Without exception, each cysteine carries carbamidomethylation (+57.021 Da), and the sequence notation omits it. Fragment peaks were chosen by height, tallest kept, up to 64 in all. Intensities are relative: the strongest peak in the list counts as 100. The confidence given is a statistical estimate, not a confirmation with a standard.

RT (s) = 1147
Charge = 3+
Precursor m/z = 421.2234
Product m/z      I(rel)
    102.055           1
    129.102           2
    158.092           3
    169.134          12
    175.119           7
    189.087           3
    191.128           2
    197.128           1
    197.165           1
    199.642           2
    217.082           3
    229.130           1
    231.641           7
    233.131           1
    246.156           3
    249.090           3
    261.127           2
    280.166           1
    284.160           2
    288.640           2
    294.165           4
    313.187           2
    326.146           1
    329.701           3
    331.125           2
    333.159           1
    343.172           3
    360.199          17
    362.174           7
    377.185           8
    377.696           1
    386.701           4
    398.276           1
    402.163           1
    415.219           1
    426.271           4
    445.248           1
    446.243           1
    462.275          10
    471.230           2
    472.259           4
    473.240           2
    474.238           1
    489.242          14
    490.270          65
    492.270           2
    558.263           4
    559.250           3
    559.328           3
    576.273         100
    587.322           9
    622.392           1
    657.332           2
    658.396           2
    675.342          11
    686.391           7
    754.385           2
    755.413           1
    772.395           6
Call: KTM(ox)IPVSENAR
Confidence in the match: 99%
Calculated mass: 1260.6496 Da; Precursor error: -1.0 ppm; Intensity explained: 93%; Cleavages seen: 8 of 10; Species: Caenorhabditis elegans; Measured neutral mass: 1260.648 Da
Annotation:
102.055 immonium E
158.092 y1-NH3+
169.134 PV-CO internal
175.119 y1+
189.087 SE-CO internal
197.128 PV internal
217.082 SE internal
229.130 y2-NH3+
233.131 M(ox)I-CO internal
246.156 y2+
249.090 TM(ox) internal
261.127 M(ox)I internal
284.160 PVS internal
288.640 y5++
294.165 b5++
313.187 b3-CH4SO+
331.125 SEN internal
343.172 y3-NH3+
360.199 y3+
362.174 TM(ox)I internal
377.185 b3+
377.696 y7-H2O++
386.701 y7++
402.163 SENA internal
415.219 prec-H2O+++
426.271 b4-CH4SO+
462.275 a4+
471.230 y4-H2O+
472.259 b4-H2O+
473.240 b4-NH3+
489.242 y4+
490.270 b4+
558.263 y5-H2O+
559.250 y5-NH3+
559.328 a5+
576.273 y5+
587.322 b5+
622.392 b6-CH4SO+
657.332 y6-H2O+
658.396 a6+
675.342 y6+
686.391 b6+
754.385 y7-H2O+
755.413 b7-H2O+
772.395 y7+

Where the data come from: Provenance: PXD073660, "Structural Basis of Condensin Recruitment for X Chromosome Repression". This one is from Caenorhabditis elegans. The study asks how the C. elegans dosage compensation condensin IDC is recruited to the X chromosomes and identifies SDC-3 as an adaptor binding the DPY-27 elbow. Purified recombinant condensin IDC subcomplexes and SDC-3 fragments were cross-linked with BS3 and analysed by cross-linking mass spectrometry to support cryo-EM structural modelling. Experimental condition: treatment: BS3 cross-linking; dose: 0.5 mM BS3; extract: in-gel trypsin digest of cross-linked bands. The sample was digested using trypsin. The instrument was Orbitrap Ascend.